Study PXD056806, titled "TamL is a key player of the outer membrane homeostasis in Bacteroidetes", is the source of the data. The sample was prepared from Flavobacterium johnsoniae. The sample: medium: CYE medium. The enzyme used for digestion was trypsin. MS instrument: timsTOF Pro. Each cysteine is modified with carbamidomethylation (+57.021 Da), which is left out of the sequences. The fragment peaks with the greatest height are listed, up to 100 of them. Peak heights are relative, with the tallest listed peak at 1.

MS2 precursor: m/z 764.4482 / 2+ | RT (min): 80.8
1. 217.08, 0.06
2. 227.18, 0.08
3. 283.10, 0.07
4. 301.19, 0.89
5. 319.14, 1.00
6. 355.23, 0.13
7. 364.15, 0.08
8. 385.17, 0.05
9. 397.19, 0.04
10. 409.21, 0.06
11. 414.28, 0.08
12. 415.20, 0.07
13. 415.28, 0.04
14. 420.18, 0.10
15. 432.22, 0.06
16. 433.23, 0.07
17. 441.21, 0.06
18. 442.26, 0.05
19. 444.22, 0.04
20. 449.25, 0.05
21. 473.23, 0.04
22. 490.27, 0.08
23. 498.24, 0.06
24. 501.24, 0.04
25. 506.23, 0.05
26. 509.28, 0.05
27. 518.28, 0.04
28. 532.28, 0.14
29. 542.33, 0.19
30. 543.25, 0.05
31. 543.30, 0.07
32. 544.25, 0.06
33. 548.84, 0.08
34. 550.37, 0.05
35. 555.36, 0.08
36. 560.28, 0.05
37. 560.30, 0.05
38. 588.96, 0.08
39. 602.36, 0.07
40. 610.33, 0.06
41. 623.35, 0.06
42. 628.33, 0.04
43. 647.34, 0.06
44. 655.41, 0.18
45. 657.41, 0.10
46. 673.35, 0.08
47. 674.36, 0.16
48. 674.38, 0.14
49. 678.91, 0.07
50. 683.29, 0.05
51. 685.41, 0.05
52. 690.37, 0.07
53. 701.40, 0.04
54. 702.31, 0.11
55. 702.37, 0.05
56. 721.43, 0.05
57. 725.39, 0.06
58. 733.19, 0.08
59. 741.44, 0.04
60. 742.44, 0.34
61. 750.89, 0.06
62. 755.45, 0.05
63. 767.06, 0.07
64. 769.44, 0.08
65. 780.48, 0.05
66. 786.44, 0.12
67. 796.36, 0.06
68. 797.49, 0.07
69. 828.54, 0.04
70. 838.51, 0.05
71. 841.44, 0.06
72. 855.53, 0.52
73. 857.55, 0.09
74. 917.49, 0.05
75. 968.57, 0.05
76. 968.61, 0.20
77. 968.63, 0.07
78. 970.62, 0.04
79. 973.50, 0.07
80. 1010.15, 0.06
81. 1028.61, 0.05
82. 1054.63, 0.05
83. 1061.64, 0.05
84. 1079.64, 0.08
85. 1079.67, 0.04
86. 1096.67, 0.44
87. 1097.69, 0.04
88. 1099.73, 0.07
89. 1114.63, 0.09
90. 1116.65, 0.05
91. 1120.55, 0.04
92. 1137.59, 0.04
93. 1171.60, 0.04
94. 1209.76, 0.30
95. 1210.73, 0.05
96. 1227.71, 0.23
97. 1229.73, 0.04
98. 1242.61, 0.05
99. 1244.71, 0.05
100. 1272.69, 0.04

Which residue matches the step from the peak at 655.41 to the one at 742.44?
The separation is 87.03, consistent with serine (S) at residue mass 87.03.

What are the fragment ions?
y3 301.19, b3 319.14, internal IQL 355.23, b4-NH3 415.20, b4 432.22, internal QLLS 442.26, y5 542.33, b5-NH3 543.25, y10++ 548.84, b5 560.28, y6 655.41, y12++ 678.91, y7 742.44, precursor-H2O++ 755.45, b7-NH3 769.44, b7 786.44, y8-NH3 838.51, y8 855.53, b9-H2O 968.57, y9 968.61, y10-NH3 1079.64, y10 1096.67, b10 1114.63, y11 1209.76, b11 1227.71

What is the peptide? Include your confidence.
NGFIQLLSLQLPGK (prob. 0.99)

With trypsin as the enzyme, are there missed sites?
None were missed.

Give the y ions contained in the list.
y3, y5, y6, y7, y8, y9, y10, y11 and y12.

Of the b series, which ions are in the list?
b3, b4, b5, b7, b10 and b11.